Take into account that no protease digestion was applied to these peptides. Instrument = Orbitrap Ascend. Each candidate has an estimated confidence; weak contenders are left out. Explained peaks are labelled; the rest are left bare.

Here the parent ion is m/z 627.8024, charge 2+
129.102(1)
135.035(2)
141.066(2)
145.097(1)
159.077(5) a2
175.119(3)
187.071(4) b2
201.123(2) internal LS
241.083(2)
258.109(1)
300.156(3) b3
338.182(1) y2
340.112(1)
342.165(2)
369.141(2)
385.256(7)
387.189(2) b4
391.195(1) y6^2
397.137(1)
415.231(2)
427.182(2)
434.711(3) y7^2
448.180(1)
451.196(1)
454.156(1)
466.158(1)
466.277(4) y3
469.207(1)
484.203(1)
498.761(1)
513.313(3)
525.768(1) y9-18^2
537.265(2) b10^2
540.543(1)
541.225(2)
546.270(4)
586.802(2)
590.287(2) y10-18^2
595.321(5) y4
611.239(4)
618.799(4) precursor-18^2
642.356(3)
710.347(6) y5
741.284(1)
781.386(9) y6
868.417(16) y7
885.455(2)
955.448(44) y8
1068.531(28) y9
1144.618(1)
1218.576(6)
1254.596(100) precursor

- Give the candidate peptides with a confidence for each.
  - GELSSADEKRY [0.99]

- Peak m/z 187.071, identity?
  The identity of the m/z 187.071 peak is b2: the first 2 residues (GE), charge 1+.

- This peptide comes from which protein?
  Regulator of nonsense transcripts 1 (UPF1, Q92900), residues 596 to 606.